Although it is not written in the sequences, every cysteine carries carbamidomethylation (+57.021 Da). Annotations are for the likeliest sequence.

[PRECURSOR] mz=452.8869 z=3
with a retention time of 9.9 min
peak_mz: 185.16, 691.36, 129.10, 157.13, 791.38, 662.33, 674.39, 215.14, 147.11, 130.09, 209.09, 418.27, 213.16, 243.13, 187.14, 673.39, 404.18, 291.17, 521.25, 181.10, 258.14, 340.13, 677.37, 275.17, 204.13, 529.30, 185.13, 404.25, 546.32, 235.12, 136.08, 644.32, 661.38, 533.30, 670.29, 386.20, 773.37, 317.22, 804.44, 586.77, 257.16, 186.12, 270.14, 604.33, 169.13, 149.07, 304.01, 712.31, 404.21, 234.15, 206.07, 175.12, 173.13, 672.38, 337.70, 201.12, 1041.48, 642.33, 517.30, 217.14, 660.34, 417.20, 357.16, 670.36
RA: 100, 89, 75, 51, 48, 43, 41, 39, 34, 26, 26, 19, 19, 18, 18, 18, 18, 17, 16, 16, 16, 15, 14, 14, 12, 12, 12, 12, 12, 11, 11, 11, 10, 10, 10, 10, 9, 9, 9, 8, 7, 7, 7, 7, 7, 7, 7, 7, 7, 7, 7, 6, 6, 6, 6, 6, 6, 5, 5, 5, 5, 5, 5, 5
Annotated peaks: y1 = 147.11; y2 = 204.13; y6 = 712.31; y10 = 1041.48; y10(2+) = 521.25; y11(2+) = 586.77; b2 = 185.13; y1-H2O = 129.10; y1-NH3 = 130.09; y2-H2O = 186.12; a2 = 157.13; Y immonium = 136.08
Candidate sequences:
#1 AIMGSGKEDYTGK - 0.90
Modifications: none; Molecular formula: C57H93N15O21S; Monoisotopic mass: 1355.6391 Da; Precursor error: -0.2 ppm; Matched intensity: 24%; Cleavages seen: 5 of 12; Taxon: Homo sapiens; Observed mass: 1355.639 Da

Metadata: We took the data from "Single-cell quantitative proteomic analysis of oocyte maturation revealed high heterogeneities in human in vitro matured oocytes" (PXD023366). The analysed material came from Homo sapiens. Conditions of this sample: material: oocyte (single cell); time: metaphase II; treatment: in vivo maturation. Protease used: trypsin. Instrument = Q Exactive HF; fragmentation = HCD.